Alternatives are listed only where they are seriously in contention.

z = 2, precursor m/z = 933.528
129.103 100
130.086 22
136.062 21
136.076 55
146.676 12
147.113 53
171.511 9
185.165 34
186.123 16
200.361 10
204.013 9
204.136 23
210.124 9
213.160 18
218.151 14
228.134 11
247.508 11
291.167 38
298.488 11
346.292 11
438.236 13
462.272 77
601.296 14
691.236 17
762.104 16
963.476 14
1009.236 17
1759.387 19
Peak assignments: 129.103: y1-18, 136.076: imm(Y), 147.113: y1, 291.167: y3, 185.165: a2, 204.136: y2, 130.086: y1-17, 213.160: b2, 186.123: y2-18, 601.296: y5, 438.236: y4
Ranked matches:
* VIVSQLVRSPSVYFSGK 90%
Calculated monoisotopic mass: 1865.0411 Da | Matched intensity: 57% | Bond coverage: 6 of 16 | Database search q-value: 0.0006

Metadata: Sample conditions: organism: Bacillus sp. The peptides come from proteins digested with trypsin.